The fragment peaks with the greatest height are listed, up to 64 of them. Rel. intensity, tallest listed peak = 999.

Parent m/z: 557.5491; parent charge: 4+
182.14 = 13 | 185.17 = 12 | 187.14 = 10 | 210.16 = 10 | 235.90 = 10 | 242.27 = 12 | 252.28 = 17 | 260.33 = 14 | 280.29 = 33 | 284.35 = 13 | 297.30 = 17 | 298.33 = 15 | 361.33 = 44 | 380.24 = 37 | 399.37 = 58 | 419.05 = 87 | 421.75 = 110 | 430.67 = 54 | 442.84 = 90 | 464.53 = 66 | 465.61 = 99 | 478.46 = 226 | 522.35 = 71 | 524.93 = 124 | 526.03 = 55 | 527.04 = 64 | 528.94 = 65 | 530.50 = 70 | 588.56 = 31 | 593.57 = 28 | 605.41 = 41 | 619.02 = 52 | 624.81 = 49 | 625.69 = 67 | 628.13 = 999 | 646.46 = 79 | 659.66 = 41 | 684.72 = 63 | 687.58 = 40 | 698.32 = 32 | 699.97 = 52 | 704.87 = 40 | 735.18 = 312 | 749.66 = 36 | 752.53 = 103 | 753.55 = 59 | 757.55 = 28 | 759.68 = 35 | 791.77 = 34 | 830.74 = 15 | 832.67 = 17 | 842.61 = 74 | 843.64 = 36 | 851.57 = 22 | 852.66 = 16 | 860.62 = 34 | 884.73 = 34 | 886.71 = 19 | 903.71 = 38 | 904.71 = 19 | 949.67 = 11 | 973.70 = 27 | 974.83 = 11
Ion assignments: 419.05 [y11³⁺], 421.75 [b8-H2O²⁺], 442.84 [y7²⁺], 478.46 [b9-H2O²⁺], 530.50 [y4], 628.13 [y11²⁺], 646.46 [b6], 735.18 [y13²⁺], 860.62 [b8], 973.70 [b9], 974.83 [b9 M+1]
Best hit: RSSSDLITLPATTPPC(+57.02)PTK(+57.02)K
ID confidence: outside chance
Not ruled out: none close

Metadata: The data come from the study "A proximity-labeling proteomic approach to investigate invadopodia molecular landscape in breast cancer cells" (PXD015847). Biological source: Homo sapiens. Sample conditions: strain: MDA-MB-231; material: cells; extract: avidin pulldown of biotinylated proteins. The protease here was trypsin. Instrument used: LTQ Orbitrap Velos. Fragment masses are of low resolution, good to about 0.5 m/z.